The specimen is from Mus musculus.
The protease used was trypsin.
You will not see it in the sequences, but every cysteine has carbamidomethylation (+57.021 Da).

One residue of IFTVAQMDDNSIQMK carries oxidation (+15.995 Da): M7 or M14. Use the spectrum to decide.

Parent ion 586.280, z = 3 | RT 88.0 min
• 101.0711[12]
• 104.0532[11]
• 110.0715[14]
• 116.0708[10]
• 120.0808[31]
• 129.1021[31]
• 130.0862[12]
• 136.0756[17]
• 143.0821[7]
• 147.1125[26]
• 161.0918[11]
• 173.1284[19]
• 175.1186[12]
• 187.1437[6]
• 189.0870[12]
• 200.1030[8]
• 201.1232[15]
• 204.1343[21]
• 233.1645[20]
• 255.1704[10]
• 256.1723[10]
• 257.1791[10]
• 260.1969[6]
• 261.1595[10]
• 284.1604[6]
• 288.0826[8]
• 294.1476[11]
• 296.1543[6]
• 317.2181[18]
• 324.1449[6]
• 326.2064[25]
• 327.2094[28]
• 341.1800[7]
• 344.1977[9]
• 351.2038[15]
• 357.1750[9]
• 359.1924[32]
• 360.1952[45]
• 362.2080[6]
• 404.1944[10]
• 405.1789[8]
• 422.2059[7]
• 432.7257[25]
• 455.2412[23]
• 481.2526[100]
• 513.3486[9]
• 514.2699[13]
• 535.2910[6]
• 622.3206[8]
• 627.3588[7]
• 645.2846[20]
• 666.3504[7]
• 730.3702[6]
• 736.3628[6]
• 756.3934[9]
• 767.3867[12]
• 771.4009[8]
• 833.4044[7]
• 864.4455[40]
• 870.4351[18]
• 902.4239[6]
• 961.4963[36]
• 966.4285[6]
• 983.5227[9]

The peptide is IFTVAQMDDNSIQM(ox)K; the site is M14. M14 fits y2 at 294.1476, y3 at 422.2059 and y5 at 622.3206; the alternative, M7, fails to.

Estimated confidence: 99%
Annotation: 129.1021 (y1-H2O), 120.0808 (imm(F)), 147.1125 (y1), 233.1645 (a2), 130.0862 (y1-NH3), 101.0711 (imm(Q)), 294.1476 (y2), 104.0532 (imm(M)), 404.1944 (y3-H2O), 261.1595 (b2), 344.1977 (b3-H2O), 405.1789 (y3-NH3), 622.3206 (y5), 422.2059 (y3), 362.2080 (b3), 966.4285 (y8), 535.2910 (y4), 736.3628 (y6), 902.4239 (y8-CH4SO)